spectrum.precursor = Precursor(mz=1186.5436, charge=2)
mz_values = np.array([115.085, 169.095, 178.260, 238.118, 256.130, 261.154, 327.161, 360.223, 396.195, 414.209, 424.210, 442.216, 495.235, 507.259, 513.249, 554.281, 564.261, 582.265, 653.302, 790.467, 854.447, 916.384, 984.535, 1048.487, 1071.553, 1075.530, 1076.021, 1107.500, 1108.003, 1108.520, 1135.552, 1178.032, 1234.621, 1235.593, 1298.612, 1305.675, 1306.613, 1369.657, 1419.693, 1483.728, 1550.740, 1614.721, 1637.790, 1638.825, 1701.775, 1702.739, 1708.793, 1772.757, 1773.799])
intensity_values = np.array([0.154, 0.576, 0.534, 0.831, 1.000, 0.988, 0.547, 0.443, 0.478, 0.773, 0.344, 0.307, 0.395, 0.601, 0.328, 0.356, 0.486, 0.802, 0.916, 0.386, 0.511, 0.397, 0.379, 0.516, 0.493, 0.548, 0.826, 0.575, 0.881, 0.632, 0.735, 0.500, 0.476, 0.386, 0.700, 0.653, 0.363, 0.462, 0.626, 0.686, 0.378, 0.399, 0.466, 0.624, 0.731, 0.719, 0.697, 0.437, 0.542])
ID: GTPASWASMNAYSGHSFIM(ox)VNK - 0.98
PTMs: oxidation on M19
Formula: C104H154N28O32S2
Theoretical neutral mass: 2371.0725 Da
Cleavages seen: 13 of 21
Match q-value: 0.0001
Order taken from the database: G1-T2, S5-A7, S13-H15, S16-I18, N21-K22
Peak identities: 238.118 (b3-H2O), 256.130 (b3), 261.154 (y2), 327.161 (b4), 360.223 (y3), 396.195 (b5-H2O), 507.259 (y4), 582.265 (b6-H2O), 653.302 (b7-H2O), 854.447 (y7), 1071.553 (y10-CH4SO), 1107.500 (y20^2), 1108.003 (y20^2 isotope), 1135.552 (y10), 1178.032 (precursor-NH3^2), 1234.621 (y11-CH4SO), 1298.612 (y11), 1369.657 (y12), 1419.693 (y13-CH4SO), 1483.728 (y13), 1550.740 (y14-CH4SO), 1614.721 (y14), 1701.775 (y15)

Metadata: Sample conditions: organism: Saccharomyces cerevisiae. Cleavage enzyme: trypsin. Fragmentation = HCD.